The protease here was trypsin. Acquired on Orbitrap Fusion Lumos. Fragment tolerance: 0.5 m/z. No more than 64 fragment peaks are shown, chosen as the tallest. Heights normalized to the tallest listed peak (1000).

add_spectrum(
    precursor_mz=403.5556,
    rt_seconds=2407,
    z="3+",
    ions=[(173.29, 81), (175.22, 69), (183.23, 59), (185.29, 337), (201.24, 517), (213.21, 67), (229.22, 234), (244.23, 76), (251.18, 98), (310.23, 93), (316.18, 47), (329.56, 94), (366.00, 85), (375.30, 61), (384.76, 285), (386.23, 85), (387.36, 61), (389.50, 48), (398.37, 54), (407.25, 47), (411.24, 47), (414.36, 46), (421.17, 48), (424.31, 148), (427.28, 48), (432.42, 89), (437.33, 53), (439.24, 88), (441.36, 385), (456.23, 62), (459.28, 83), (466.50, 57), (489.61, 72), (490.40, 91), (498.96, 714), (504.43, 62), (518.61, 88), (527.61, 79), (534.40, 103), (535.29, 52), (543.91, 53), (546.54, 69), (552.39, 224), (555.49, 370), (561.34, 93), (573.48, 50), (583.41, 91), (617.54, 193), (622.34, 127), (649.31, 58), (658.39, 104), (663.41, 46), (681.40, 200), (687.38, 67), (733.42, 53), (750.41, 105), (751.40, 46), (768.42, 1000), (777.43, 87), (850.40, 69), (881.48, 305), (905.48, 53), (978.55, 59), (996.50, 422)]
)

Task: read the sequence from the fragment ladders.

The 3+ precursor ion, m/z 403.5556, has neutral mass 1207.645 Da.

Stepping through the y ions from the C-terminus, beginning from water plus a proton (19.018):
y2 310.23: +291.21 = possibly C(+57.02) + M, or K/Q + Y (order not shown)
y3 424.31: +114.08 = N
y4 552.39: +128.08 = K/Q
y5 681.40: +129.01 = E
y6 768.42: +87.02 = S
y7 881.48: +113.06 = L/I
y8 996.50: +115.02 = D
How far from the last y ion to MH+? 212.15 = possibly D + P, or L/I + V (order not shown)

These steps get as far as <gap 212.15>DLSE(K/Q)N<gap 291.21>, leaving the gaps open. Leu and Ile weigh the same, so both are written L.

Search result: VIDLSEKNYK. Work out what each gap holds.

- VI: calculated 212.152, observed 212.15
- YK: calculated 291.158, observed 291.21
Peptide mass: 1207.645 Da (calculated).

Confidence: near certain
Peak annotations: 185.29 (a2), 213.21 (b2), 310.23 (y2), 329.56 (b6^2), 407.25 (y3-NH3), 424.31 (y3), 432.42 (y7-H2O^2), 441.36 (b4 or y7^2), 498.96 (y8^2), 534.40 (y4-H2O), 552.39 (y4), 555.49 (y9^2), 663.41 (y5-H2O), 681.40 (y5), 750.41 (y6-H2O), 768.42 (y6), 881.48 (y7), 978.55 (y8-H2O), 996.50 (y8)